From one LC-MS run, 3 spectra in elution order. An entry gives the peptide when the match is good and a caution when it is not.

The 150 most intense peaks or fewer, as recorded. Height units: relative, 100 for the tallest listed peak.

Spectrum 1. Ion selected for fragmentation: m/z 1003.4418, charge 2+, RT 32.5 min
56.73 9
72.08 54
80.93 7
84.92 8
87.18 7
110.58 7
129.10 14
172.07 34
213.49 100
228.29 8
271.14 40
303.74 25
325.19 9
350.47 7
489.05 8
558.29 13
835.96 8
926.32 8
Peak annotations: y(5)+ at 558.29, b(2)+ +NG at 172.07, b(3)+ +V at 271.14, y(1)-H2O+ at 129.10, imm(V) at 72.08
Interpretation: NGVDGVYDSDPNTNPDAQK
Chance of being right: 60%
Other contenders: something else (40%)

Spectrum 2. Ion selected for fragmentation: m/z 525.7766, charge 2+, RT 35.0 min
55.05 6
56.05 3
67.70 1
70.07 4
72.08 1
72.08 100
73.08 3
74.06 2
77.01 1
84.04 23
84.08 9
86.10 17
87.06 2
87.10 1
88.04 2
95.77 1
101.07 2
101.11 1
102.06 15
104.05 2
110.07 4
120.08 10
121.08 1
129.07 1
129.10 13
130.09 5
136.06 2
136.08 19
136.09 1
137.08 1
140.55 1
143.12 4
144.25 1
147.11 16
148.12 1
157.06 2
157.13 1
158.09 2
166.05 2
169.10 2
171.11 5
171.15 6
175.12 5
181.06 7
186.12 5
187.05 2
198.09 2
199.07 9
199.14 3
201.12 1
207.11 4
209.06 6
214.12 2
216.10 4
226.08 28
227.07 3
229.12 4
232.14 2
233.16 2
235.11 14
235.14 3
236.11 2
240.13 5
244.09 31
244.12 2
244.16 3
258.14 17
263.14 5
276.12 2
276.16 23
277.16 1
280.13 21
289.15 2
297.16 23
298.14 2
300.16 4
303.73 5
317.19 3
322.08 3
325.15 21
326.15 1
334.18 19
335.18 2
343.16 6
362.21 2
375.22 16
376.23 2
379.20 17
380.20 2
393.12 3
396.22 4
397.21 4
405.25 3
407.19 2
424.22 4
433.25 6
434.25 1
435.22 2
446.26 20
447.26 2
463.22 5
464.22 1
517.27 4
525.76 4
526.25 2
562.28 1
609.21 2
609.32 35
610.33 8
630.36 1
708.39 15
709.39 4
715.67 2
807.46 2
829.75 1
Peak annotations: y(1)+ +K at 147.11, y(2)+ +E at 276.16, y(3)+ +V at 375.22, y(4)+ +A at 446.26, y(5)+ +Y at 609.32, y(6)+ +V at 708.39, y(7)+ +V at 807.46, b(2)+ +EN at 244.09, b(3)+ +V at 343.16, y(1)-H2O+ at 129.10, y(1)-NH3+ at 130.09, y(2)-H2O+ at 258.14, b(2)-H2O+ at 226.08, b(2)-NH3+ at 227.07, b(3)-H2O+ at 325.15, b(4)-H2O+ at 424.22, a(1)+ at 102.06, a(2)+ at 216.10, internal AV-CO at 143.12, internal AV at 171.11, internal VV-CO at 171.15, internal NV-CO at 186.12, internal VV at 199.14, internal VE-CO at 201.12, internal YA-CO at 207.11, internal NV at 214.12, internal VE at 229.12, internal YA at 235.11, internal VY-CO at 235.14, internal VY at 263.14, internal AVE at 300.16, internal VYA at 334.18, internal VVY at 362.21, internal VVYA at 433.25, internal YAVE at 463.22, imm(V) at 72.08, imm(E-H2O) at 84.04, imm(K-NH3) at 84.08, imm(N) at 87.06, imm(K) at 101.11, imm(Y) at 136.08, imm(V) 13C at 73.08, imm(Y) 13C at 137.08, y(1)+ 13C at 148.12, internal YA 13C at 236.11, y(2)+ 13C at 277.16, b(3)-H2O+ 13C at 326.15, internal VYA 13C at 335.18, y(3)+ 13C at 376.23, internal VVYA 13C at 434.25, internal YAVE 13C at 464.22, y(5)+ 13C at 610.33, y(6)+ 13C at 709.39
Interpretation: ENVVYAVEK
Chance of being right: 99%

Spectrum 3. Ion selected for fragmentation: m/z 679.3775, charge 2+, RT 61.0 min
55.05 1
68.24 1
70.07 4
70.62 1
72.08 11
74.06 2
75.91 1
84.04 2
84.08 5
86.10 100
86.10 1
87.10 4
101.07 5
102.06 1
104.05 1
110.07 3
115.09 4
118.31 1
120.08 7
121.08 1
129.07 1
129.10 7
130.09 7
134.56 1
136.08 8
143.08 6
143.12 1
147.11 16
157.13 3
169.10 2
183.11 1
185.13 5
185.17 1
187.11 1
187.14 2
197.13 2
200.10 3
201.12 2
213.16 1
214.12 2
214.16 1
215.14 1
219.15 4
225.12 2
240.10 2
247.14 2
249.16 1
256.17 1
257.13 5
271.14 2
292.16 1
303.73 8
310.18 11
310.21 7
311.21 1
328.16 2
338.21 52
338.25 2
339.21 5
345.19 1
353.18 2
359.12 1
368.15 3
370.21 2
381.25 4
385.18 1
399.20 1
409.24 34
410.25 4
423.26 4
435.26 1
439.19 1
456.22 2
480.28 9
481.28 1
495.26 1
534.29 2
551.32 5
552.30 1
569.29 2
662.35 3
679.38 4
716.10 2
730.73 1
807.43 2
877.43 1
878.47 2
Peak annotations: y(1)+ +K at 147.11, y(2)+ +Y at 310.18, y(3)+ +L at 423.26, y(7)+ at 878.47, b(2)+ +[-17.0265]-QL at 225.12, b(3)+ +L at 338.21, b(4)+ +A at 409.24, b(5)+ +A at 480.28, b(6)+ +A at 551.32, b(8)+ +QQ at 807.43, y(1)-H2O+ at 129.10, y(1)-NH3+ at 130.09, y(2)-H2O+ at 292.16, b(6)-NH3+ at 534.29, b(7)-NH3+ at 662.35, a(1)+ at 84.04, a(2)+ at 197.13, a(3)+ at 310.21, a(4)+ at 381.25, precursor++ at 679.38, internal AA-CO at 115.09, internal AA at 143.08, internal LA-CO at 157.13, internal LA at 185.13, internal AQ at 200.10, internal AAA at 214.12, internal LAA at 256.17, internal QQ at 257.13, internal AAQ at 271.14, internal AQQ at 328.16, internal QQL at 370.21, internal QQQ at 385.18, internal AAQQ at 399.20, internal AQQQ at 456.22, imm(K-NH3) at 84.08, imm(L/I) at 86.10, imm(Q) at 101.07, imm(Y) at 136.08, imm(L/I) 13C at 87.10, a(3)+ 13C at 311.21, b(3)+ 13C at 339.21, b(4)+ 13C at 410.25, b(5)+ 13C at 481.28
Interpretation: [-17.0265]-QLLAAAQQQLYK
Chance of being right: 99%

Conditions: The specimen is from Fructobacillus tropaeoli. The peptides result from digestion with trypsin. Spectra were recorded on Q Exactive HF using HCD fragmentation.